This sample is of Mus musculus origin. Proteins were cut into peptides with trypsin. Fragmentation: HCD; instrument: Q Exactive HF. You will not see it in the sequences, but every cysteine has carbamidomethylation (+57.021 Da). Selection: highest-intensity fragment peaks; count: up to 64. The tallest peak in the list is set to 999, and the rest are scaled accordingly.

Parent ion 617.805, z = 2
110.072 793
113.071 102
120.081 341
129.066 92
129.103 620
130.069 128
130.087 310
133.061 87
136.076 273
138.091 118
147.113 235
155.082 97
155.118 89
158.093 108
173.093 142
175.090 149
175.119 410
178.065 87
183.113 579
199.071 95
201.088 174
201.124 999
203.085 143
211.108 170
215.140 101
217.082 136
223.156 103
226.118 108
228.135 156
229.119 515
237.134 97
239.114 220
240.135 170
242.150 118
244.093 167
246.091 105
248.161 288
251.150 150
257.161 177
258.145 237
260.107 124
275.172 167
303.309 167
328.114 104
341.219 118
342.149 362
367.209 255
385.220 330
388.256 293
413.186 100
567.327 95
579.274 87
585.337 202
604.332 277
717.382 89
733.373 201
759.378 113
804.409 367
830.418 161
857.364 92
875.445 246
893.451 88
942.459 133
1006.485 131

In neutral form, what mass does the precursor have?
Applying (m/z − 1.00728) × 2 yields 1233.595 Da.

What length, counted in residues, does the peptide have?
Length: 11 residues.

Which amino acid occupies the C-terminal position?
Lysine, written K.

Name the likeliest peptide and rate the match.
EVMAAESELQK
Reliability: confident, 99%

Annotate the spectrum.
129.103: y_1-18 | 130.087: y_1-17 | 147.113: y_1 | 201.124: a_2 | 211.108: b_2-18 | 229.119: b_2 | 257.161: y_2-18 | 258.145: y_2-17 | 275.172: y_2 | 342.149: b_3-18 | 388.256: y_3 | 413.186: b_4-18 | 604.332: y_5 | 733.373: y_6 | 804.409: y_7 | 875.445: y_8 | 1006.485: y_9